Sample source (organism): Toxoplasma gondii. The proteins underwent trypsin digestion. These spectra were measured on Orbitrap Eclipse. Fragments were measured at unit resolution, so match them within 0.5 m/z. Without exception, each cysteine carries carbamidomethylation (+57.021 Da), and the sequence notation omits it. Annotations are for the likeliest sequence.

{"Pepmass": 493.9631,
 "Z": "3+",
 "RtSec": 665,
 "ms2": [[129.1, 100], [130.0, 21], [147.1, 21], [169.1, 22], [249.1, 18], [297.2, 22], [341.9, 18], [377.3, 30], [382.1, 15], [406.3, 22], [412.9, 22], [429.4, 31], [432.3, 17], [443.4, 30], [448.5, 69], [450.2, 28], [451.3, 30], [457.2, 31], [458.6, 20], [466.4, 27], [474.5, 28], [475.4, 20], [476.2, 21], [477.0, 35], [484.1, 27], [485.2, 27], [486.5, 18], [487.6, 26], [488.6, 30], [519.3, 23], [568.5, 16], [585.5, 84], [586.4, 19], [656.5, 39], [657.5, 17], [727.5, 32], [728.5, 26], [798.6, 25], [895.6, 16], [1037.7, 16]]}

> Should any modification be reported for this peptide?
No, nothing to report.

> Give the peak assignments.
mz,ion
129.1,y1-H2O or a1
147.1,y1
341.9,b7++
377.3,b8++
412.9,b9++
429.4,a5
443.4,y4
448.5,y10++ or b10++
457.2,b5
484.1,b11++
519.3,b12++
585.5,y6
586.4,y6 isotope
656.5,y7
657.5,y7 isotope
727.5,y8
798.6,y9
895.6,y10 or b10
1037.7,b12

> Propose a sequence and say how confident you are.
{"RAASAKPAAAAAPAKK": 0.99}

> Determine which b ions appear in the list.
b5, b7, b8, b9, b11 and b12.